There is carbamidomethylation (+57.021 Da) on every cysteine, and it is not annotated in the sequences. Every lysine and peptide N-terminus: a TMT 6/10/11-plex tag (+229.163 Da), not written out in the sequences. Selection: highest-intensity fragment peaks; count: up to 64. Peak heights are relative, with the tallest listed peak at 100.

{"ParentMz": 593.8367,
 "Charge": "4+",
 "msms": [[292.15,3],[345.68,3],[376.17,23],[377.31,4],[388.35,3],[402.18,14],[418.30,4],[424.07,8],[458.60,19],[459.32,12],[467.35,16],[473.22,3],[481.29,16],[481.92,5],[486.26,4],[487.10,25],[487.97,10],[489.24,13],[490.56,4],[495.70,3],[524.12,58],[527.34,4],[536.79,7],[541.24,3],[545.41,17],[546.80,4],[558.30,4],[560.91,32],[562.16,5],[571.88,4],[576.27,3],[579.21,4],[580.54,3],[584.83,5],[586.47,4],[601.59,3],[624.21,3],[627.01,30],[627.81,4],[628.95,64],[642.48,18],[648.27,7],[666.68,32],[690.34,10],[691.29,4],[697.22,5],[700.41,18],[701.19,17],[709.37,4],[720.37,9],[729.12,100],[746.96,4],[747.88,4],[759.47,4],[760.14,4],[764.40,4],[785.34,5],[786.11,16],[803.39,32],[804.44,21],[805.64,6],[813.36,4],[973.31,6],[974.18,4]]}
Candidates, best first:
#1 CNEGILGFYQDKIK, 0.99
Calculated mass: 2371.3178 Da
Mass error: -0.1 ppm
Matched intensity: 59%
Cleavages seen: 9 of 13
Source protein: Guanine nucleotide exchange factor SRM1 (SRM1, P21827)
Species: Saccharomyces cerevisiae
Neutral mass: 2371.318 Da
Assignments: y1 (376.17), y1 iso1 (377.31), b5++ (402.18), y7+++ (467.35), y4++ (481.29), b2-NH3 or b7++ (487.10), y2 (489.24), y9+++ (524.12), y5++ (545.41), b8++ (560.91), y6++ (627.01), b9++ (642.48), b4 (690.34), b4 iso1 (691.29), y7++ (700.41), y8-NH3++ or y8-H2O++ (720.37), y8++ (729.12), b5 (803.39), b5 iso1 (804.44), b7 (973.31), b7 iso1 (974.18)

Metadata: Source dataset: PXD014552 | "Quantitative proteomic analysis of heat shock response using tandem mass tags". Species: Saccharomyces cerevisiae. Sample details: run type: fraction series; method: TMT 2-plex, multinotch SPS-MS3, Orbitrap Fusion; fraction: super-fraction 11. Fragments were measured at unit resolution, so match them within 0.5 m/z.